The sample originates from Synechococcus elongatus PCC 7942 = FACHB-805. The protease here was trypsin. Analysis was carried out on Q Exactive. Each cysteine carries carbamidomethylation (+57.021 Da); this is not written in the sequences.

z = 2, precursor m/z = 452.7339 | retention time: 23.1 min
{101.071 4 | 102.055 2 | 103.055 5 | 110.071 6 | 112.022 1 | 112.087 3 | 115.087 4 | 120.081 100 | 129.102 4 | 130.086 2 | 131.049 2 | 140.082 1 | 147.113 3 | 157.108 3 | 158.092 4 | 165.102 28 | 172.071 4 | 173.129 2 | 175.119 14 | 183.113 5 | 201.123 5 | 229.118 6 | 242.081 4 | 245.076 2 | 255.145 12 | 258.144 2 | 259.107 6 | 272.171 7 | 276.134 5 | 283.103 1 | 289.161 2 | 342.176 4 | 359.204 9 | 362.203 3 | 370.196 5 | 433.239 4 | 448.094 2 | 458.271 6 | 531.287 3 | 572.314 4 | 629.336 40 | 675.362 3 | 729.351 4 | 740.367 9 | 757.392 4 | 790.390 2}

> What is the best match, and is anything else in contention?
FQGNVSPR, probability 0.99

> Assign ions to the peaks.
imm. Q = 101.071 | imm. R-NH3 = 112.087 | imm. F = 120.081 | y1-H2O = 157.108 | y1-NH3 = 158.092 | internal GN = 172.071 | y1 = 175.119 | y2-NH3 = 255.145 | b2-NH3 = 259.107 | y2 = 272.171 | b2 = 276.134 | y3-NH3 = 342.176 | y3 = 359.204 | y7-H2O++ = 370.196 | y4 = 458.271 | y5 = 572.314 | y6 = 629.336 | y7-NH3 = 740.367 | y7 = 757.392

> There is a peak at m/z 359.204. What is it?
The signal at m/z 359.204 corresponds to y3, namely the last 3 residues (SPR), charge 1+.

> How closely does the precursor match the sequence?
Error -3.3 ppm vs. calculated m/z 452.7354.

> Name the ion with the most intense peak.
The ion at m/z 120.081 is imm. F, corresponding to the immonium ion of phenylalanine.

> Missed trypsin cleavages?
No site was missed.